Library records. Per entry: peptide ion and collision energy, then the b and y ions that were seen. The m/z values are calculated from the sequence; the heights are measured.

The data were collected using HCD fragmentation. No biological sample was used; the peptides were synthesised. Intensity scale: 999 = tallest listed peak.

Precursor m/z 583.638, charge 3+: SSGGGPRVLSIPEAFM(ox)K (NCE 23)
(175.071, 120)[b2+] (294.148, 10)[y2+] (346.136, 10)[b5+] (349.683, 20)[b8++] (369.678, 999)[y6++]
(406.225, 50)[b9++] (426.220, 40)[y7++] (449.741, 130)[b10++] (506.283, 80)[b11++] (512.254, 50)[y4+]
(641.296, 50)[y5+] (698.358, 40)[b8+] (702.389, 30)[y12++] (730.900, 40)[y13++] (738.349, 969)[y6+]
(759.411, 60)[y14++] (787.922, 470)[y15++] (811.442, 50)[b9+] (831.438, 50)[y16++] (851.433, 20)[y7+]
(898.474, 250)[b10+] (938.465, 70)[y8+] (1011.558, 390)[b11+]

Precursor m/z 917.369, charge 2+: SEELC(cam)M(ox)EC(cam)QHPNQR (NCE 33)
(175.119, 130)[y1+] (217.082, 215)[b2+] (303.178, 49)[y2+] (346.124, 294)[b3+] (417.220, 26)[y3+]
(459.209, 72)[b4+] (514.273, 999)[y4+] (651.332, 288)[y5+] (779.391, 91)[y6+]

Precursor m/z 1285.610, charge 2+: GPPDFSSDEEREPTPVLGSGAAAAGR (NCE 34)
(155.081, 69)[b2+] (175.119, 137)[y1+] (232.140, 62)[y2+] (303.178, 29)[y3+] (367.161, 37)[b4+]
(374.215, 63)[y4+] (445.252, 32)[y5+] (514.230, 42)[b5+] (516.289, 33)[y6+] (573.310, 64)[y7+]
(601.262, 25)[b6+] (717.364, 107)[y9+] (755.410, 161)[y16++] (803.321, 31)[b8+] (819.932, 244)[y17++]
(830.448, 48)[y10+] (884.453, 780)[y18++] (941.966, 39)[y19++] (985.482, 38)[y20++] (1026.569, 195)[y12+]
(1028.998, 91)[y21++] (1061.406, 38)[b10+] (1102.533, 999)[y22++] (1160.046, 34)[y23++] (1208.572, 133)[y24++]
(1217.507, 70)[b11+] (1224.670, 374)[y14+] (1257.099, 38)[y25++] (1346.550, 106)[b12+] (1353.712, 141)[y15+]
(1544.650, 48)[b14+]

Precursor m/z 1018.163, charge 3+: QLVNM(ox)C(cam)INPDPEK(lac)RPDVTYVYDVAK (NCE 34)
(147.113, 364)[y1+] (218.150, 223)[y2+] (242.150, 999)[b2+] (317.218, 147)[y3+] (341.218, 194)[b3+]
(595.309, 249)[y5+] (602.297, 205)[b5+] (926.478, 754)[y15++] (1032.518, 257)[y17++] (1048.001, 824)[b17++]
(1089.539, 200)[y18++]

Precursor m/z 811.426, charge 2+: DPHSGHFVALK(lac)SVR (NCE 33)
(175.119, 174)[y1+] (350.146, 86)[b3+] (361.219, 87)[y3+] (561.336, 62)[y4+] (636.857, 152)[y11++]
(674.420, 103)[y5+] (705.386, 743)[y12++] (745.457, 153)[y6+] (753.912, 999)[y13++] (844.525, 281)[y7+]
(991.594, 430)[y8+] (1128.652, 199)[y9+] (1185.674, 436)[y10+] (1272.706, 915)[y11+] (1409.765, 65)[y12+]

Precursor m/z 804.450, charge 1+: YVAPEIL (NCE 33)
(132.102, 70)[y1+] (245.186, 280)[y2+] (263.139, 380)[b2+] (334.176, 160)[b3+] (374.229, 50)[y3+]
(431.229, 30)[b4+] (471.281, 999)[y4+] (542.318, 200)[y5+] (560.271, 90)[b5+] (673.356, 50)[b6+]

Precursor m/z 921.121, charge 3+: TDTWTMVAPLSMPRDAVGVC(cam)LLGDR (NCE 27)
(175.119, 98)[y1+] (217.082, 109)[b2+] (318.130, 152)[b3+] (504.209, 33)[b4+] (605.257, 76)[b5+]
(714.375, 65)[y13++] (733.366, 22)[y6+] (736.297, 54)[b6+] (779.895, 33)[y14++] (823.411, 54)[y15++]
(835.365, 43)[b7+] (879.953, 22)[y16++] (889.456, 22)[y8+] (906.403, 22)[b8+] (928.479, 956)[y17++]
(963.998, 999)[y18++] (1013.532, 782)[y19++] (1059.562, 43)[y10+] (1079.052, 586)[y20++] (1129.576, 673)[y21++]
(1174.589, 11)[y11+] (1222.616, 119)[y22++] (1273.140, 22)[y23++]

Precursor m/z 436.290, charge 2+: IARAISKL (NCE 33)
(132.102, 210)[y1+] (185.128, 40)[b2+] (260.197, 150)[y2+] (306.695, 10)[b6++] (341.230, 140)[b3+]
(347.229, 80)[y3+] (370.742, 140)[b7++] (379.748, 679)[y7++] (412.267, 220)[b4+] (525.351, 649)[b5+]
(531.350, 10)[y5+] (612.383, 999)[b6+] (687.451, 50)[y6+] (740.478, 450)[b7+] (758.488, 410)[y7+]

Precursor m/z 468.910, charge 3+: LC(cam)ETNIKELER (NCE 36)
(175.119, 460)[y1+] (274.122, 70)[b2+] (304.162, 70)[y2+] (337.695, 40)[y5++] (394.237, 20)[y6++]
(417.246, 330)[y3+] (451.259, 80)[y7++] (501.783, 150)[y8++] (546.288, 629)[y4+] (566.304, 90)[y9++]
(618.255, 20)[b5+] (646.319, 190)[y10++] (674.383, 999)[y5+] (787.467, 370)[y6+] (901.510, 290)[y7+]
(1002.558, 350)[y8+] (1131.600, 20)[y9+]

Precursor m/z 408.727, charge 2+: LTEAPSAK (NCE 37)
(147.113, 140)[y1+] (201.621, 10)[y4++] (215.139, 80)[b2+] (218.150, 230)[y2+] (305.182, 190)[y3+]
(402.235, 999)[y4+] (473.272, 340)[y5+] (602.314, 200)[y6+] (703.362, 200)[y7+]

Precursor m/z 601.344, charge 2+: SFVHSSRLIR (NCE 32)
(175.119, 999)[y1+] (235.108, 539)[b2+] (288.203, 70)[y2+] (401.287, 80)[y3+] (434.759, 240)[y7++]
(471.235, 170)[b4+] (484.293, 280)[y8++] (514.288, 80)[b9++] (557.828, 60)[y9++] (558.267, 120)[b5+]
(644.420, 60)[y5+] (731.452, 170)[y6+] (801.400, 60)[b7+] (868.511, 160)[y7+] (914.484, 110)[b8+]
(1027.568, 370)[b9+]

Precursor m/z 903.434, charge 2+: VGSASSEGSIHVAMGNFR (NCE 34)
(157.097, 55)[b2+] (175.119, 999)[y1+] (315.166, 84)[b4+] (566.290, 229)[y10++] (695.329, 84)[y6+]
(794.398, 110)[y7+] (931.457, 82)[y8+] (1188.594, 104)[y11+] (1317.637, 117)[y12+]

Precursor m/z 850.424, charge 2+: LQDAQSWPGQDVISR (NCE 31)
(175.119, 60)[y1+] (242.150, 160)[b2+] (262.151, 60)[y2+] (357.177, 150)[b3+] (375.235, 60)[y3+]
(428.214, 60)[b4+] (436.235, 20)[y8++] (474.303, 120)[y4+] (556.273, 20)[b5+] (589.330, 40)[y5+]
(643.305, 20)[b6+] (717.389, 10)[y6+] (774.410, 70)[y7+] (829.384, 10)[b7+] (871.463, 999)[y8+]
(1057.542, 180)[y9+] (1144.575, 290)[y10+] (1272.633, 90)[y11+] (1343.670, 60)[y12+] (1458.697, 120)[y13+]